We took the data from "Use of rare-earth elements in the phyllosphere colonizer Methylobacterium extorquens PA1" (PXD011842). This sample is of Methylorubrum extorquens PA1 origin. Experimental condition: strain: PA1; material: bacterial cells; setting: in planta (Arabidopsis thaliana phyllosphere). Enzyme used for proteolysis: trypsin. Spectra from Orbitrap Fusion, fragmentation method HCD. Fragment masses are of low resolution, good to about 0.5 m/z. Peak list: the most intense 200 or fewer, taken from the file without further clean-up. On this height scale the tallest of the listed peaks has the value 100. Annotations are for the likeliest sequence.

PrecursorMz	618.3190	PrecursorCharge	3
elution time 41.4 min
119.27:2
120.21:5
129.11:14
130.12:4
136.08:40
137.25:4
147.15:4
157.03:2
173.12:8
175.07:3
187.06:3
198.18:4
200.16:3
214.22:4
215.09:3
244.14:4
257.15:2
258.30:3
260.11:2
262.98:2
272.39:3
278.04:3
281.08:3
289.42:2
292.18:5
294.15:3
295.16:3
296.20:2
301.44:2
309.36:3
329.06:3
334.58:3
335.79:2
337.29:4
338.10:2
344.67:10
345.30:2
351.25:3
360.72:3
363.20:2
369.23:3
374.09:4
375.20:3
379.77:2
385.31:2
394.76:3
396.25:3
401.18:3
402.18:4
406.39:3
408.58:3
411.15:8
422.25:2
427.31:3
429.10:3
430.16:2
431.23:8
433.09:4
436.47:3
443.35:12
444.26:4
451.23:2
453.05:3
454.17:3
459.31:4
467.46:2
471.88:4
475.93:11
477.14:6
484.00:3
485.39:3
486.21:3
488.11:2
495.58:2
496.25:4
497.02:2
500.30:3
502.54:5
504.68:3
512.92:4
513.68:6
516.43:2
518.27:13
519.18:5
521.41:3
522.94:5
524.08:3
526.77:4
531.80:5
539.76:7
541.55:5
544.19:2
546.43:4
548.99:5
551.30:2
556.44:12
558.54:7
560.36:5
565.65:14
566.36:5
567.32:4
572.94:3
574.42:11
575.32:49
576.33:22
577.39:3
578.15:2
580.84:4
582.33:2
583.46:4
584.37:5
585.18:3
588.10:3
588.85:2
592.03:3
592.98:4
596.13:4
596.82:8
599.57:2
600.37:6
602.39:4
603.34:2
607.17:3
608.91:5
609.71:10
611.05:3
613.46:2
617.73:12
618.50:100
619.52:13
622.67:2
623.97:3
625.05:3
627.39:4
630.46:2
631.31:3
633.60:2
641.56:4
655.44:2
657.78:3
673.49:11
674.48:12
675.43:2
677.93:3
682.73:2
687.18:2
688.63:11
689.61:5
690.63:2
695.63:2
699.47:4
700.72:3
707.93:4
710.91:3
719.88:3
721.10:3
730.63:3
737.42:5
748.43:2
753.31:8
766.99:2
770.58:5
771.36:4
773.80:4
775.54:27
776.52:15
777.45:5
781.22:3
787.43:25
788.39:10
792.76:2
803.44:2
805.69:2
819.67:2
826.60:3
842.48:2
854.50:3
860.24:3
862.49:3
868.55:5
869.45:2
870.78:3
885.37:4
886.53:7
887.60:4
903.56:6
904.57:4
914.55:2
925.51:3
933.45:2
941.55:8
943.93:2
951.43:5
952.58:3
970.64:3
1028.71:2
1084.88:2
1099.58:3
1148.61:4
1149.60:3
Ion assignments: 147.15: y1, 431.23: y5, 518.27: y6, 575.32: y7, 688.63: y8, 775.54: y9, 903.56: y10, 244.14: b2, 345.30: b3, 173.12: b3^2, 402.18: b4, 560.36: b6, 673.49: b7, 337.29: b7^2, 787.43: b8, 475.93: b9^2, 539.76: b10^2, 583.46: b11^2, 129.11: y1-H2O, 574.42: b11-H2O^2, 136.08: imm Y, 519.18: y6+i, 576.33: y7+i, 689.61: y8+i, 776.52: y9+i, 788.39: b8+i, 904.57: y10+i
Sequence: KDTGTGLNYQSIGSGGGIK (99%)
Mods: none
Calculated mass: 1851.9327 Da
Precursor error: +1.4 ppm
Bond coverage: 13 of 18
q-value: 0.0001
Measured neutral mass: 1851.935 Da
Residues whose order the peaks leave open: K1-D2, T5-G6, G15-I18